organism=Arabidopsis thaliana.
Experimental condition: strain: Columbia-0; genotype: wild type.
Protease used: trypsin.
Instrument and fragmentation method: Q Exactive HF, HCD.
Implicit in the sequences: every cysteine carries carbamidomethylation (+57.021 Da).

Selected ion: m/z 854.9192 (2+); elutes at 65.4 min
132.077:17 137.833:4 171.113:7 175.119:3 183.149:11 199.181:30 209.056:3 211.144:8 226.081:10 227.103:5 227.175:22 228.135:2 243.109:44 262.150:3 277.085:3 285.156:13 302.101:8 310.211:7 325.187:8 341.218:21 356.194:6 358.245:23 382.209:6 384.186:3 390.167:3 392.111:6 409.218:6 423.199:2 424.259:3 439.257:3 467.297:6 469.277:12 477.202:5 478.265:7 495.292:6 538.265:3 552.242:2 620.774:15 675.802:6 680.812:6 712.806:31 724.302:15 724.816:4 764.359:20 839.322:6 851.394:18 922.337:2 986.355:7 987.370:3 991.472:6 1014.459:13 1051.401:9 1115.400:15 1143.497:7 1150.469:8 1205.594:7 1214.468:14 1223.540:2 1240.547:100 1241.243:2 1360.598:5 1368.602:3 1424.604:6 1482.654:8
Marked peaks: 175.119 (y1) | 262.150 (y2) | 409.218 (y3) | 538.265 (y4) | 764.359 (y6) | 851.394 (y7) | 1014.459 (y8) | 1143.497 (y9) | 1240.547 (y10) | 620.774 (y10^2) | 1368.602 (y11) | 1482.654 (y12) | 227.175 (b2) | 341.218 (b3) | 469.277 (b4) | 1223.540 (y10-NH3) | 675.802 (y11-H2O^2) | 199.181 (a2) | 227.103 (int PE) | 228.135 (int IN) | 243.109 (int NQ) | 356.194 (int INQ) | 390.167 (int PEY)
Interpretation: LINQPEYSPEEFSR (highly likely)
Mods: none | Monoisotopic mass: 1707.8104 Da | Precursor error: +7.9 ppm | Backbone bonds with an ion: 11 of 13 | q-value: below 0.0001 | Measured neutral mass: 1707.824 Da